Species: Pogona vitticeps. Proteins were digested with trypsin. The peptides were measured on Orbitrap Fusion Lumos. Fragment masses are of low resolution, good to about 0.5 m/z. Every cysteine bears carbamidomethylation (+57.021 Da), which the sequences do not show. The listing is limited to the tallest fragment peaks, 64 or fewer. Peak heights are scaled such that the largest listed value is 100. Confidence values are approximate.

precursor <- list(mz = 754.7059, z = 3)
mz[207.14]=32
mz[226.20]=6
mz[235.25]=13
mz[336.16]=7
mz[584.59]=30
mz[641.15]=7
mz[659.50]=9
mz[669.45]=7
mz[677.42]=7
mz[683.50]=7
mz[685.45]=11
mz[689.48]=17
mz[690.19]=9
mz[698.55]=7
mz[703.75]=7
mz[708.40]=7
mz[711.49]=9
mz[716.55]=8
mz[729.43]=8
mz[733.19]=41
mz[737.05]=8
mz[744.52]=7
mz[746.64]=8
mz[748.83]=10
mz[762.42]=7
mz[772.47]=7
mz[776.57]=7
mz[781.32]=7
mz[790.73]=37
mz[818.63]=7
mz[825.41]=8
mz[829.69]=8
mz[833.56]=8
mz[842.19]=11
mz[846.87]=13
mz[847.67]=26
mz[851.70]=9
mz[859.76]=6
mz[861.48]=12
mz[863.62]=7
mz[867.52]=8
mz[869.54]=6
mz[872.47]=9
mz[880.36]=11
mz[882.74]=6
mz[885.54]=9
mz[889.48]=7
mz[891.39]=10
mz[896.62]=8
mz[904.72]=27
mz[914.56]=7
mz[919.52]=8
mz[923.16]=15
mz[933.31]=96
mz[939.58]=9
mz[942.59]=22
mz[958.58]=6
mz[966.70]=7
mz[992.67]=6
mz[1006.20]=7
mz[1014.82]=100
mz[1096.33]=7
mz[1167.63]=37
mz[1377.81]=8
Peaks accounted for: 685.45 [y7+], 885.54 [y9+], 942.59 [y10+], 1167.63 [y12+], 584.59 [y12++], 641.15 [y13++], 733.19 [y15++], 790.73 [y16++], 904.72 [y18++], 933.31 [y19++], 1014.82 [y20++], 235.25 [b2+], 683.50 [b6+], 207.14 [a2+], 689.48 [y14++ or b13++], 846.87 [b17++ or y17++], 867.52 [y9-H2O+ or b8-H2O+], 748.83 [parent-H2O+++]
Possible sequences: {"SFYGDLDSPLPKGEAGGPPTTR": "near certain, 99%"}
Modifications: none
Molecular formula: C100H152N26O34
Theoretical neutral mass: 2261.0964 Da
Precursor error: -0.2 ppm
Explained intensity: 57%
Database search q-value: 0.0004
Observed mass: 2261.096 Da
Order not shown by the fragments: S1-F2, D5-L6, S8-P9, P11-K12, E14-A15, G16-R22